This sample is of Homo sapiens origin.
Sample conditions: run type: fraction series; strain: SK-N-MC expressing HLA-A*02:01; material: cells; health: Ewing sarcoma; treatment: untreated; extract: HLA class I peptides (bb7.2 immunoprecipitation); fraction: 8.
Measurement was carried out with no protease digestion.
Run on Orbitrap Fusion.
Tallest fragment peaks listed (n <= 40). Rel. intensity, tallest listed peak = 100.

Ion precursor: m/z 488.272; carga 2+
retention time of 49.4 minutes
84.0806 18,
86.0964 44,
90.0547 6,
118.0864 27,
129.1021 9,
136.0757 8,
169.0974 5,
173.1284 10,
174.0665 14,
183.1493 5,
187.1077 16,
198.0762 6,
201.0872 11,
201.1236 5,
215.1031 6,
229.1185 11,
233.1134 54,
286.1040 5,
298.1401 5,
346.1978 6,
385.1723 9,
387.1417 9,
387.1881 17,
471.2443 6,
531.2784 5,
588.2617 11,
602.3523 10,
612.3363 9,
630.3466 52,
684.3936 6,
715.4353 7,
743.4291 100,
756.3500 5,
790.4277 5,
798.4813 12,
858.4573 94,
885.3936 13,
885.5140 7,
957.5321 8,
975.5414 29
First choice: KVSESVIDV
Match confidence: fairly confident, 95%
Mods: none
Molecular formula: C42H74N10O16
Calculated monoisotopic mass: 974.5284 Da
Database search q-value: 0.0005
Source protein: TATA element modulatory factor (TMF1, P82094)
Location: 195-203
Organism: Homo sapiens
Measured neutral mass: 974.529 Da
Residues the ladder does not order: K1-S5
Fragment annotation: y1 = 118.0864; y2 = 233.1134; y3 = 346.1978; b5 = 531.2784; b6 = 630.3466; b7 = 743.4291; b8 = 858.4573; y2-18 = 215.1031; b6-18 = 612.3363; a6 = 602.3523; a7 = 715.4353; precursor = 975.5414; VS-18 internal = 169.0974; VS internal = 187.1077; ID-28 internal = 201.1236; ID internal = 229.1185; immonium K-17 = 84.0806; immonium L/I = 86.0964